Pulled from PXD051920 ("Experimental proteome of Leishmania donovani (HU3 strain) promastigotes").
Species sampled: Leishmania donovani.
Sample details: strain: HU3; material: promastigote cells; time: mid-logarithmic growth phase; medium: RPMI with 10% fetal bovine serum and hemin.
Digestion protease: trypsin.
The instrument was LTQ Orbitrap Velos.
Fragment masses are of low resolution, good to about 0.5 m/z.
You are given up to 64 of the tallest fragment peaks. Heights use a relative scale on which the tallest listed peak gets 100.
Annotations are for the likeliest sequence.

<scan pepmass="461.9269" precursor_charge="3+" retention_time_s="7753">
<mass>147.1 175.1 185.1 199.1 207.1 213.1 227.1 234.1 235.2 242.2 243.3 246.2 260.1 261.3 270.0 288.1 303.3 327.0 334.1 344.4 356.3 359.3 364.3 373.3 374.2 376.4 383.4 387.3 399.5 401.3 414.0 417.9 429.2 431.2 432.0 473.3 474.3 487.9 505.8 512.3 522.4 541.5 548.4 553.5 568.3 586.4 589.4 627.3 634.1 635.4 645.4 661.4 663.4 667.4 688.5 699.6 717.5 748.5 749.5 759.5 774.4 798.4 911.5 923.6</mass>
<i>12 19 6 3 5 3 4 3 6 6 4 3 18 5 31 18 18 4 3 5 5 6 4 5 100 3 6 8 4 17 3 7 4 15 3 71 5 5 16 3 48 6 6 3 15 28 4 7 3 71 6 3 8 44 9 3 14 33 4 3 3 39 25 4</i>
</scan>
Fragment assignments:
- y1 +R, 175.1
- y2 +Q, 303.3
- y3 +A, 374.2
- y4 +V, 473.3
- y5 +L, 586.4
- y6 +M, 717.5
- y6²⁺, 359.3
- b2 +HP, 235.2
- b5 +GYL, 568.3
- b6 +V, 667.4
- b6²⁺, 334.1
- b7 +M, 798.4
- b8 +L, 911.5
- b9²⁺ +V, 505.8
- a2, 207.1
- y4 isotope, 474.3
Proposed peptide: HPGYLVMLVAQR (prob. 99%)
Chemical formula: C63H102N18O15S
Precursor error: +6.9 ppm
Backbone bonds with an ion: 8 of 11
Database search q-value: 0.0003
Protein's organism: Leishmania donovani
Order taken from the database: H1-P2, G3-L5